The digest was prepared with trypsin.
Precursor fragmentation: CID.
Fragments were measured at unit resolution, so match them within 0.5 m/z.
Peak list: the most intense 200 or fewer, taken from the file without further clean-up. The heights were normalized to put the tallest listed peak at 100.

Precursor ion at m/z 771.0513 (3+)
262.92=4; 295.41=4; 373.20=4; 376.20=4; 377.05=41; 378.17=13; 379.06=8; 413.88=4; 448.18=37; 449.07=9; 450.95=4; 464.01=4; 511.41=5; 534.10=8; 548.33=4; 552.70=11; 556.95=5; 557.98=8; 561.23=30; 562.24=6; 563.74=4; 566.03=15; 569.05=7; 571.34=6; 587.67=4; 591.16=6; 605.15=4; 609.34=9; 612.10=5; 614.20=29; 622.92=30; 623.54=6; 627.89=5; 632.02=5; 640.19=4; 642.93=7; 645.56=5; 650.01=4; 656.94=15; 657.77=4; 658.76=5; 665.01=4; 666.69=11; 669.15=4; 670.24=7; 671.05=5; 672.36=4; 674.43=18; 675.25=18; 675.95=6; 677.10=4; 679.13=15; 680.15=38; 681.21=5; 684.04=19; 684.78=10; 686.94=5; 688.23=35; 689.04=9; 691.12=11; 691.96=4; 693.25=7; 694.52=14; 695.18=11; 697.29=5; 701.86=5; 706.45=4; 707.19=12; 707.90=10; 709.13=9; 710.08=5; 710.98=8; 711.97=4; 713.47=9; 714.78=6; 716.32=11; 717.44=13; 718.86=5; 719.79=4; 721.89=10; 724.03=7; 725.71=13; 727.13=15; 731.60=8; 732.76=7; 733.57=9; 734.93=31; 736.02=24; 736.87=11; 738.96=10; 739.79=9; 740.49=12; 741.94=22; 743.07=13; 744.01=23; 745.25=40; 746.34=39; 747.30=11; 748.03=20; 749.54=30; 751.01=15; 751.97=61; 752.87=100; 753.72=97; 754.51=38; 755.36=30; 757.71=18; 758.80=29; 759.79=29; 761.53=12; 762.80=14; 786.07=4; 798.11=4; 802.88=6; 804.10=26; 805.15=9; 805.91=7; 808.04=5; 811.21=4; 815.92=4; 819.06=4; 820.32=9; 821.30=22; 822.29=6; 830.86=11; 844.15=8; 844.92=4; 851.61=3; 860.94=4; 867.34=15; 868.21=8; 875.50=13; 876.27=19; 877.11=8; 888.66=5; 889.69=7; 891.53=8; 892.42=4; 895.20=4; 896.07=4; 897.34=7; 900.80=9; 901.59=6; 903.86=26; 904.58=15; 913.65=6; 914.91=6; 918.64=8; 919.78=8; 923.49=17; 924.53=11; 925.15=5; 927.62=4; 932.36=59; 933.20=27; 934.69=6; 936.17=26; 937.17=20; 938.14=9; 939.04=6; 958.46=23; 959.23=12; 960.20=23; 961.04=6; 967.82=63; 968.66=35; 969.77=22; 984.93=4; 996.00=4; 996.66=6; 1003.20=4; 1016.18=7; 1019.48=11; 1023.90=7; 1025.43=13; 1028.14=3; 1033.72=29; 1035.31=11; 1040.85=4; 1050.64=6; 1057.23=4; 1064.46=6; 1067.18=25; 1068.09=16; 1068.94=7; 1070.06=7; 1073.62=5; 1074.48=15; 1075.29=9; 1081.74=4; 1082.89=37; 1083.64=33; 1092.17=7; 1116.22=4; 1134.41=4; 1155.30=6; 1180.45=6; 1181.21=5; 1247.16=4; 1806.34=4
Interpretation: KQDDGPYPTELMDFLIAMVK, 0.99
PTMs: none
Formula: C104H163N23O32S2
Monoisotopic mass: 2310.1276 Da
Precursor mass error: +1.9 ppm
Explained intensity: 20%
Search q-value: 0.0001
Order taken from the database: K1-Y7, P8-E10
Explained peaks: y3 at 377.05 | y4 at 448.18 | y5 at 561.23 | y6 at 674.43 | y7 at 821.30 | y10 at 1180.45 | b7 at 804.10 | b10++ at 566.03 | b11++ at 622.92 | b12++ at 688.23 | b16++ at 932.36 | b17++ at 967.82 | b18++ at 1033.72 | b19++ at 1082.89 | b16-H2O++ at 923.49 | y3 M+1 at 378.17 | y4 M+1 at 449.07 | y5 M+1 at 562.24 | b7 M+1 at 805.15 | y7 M+1 at 822.29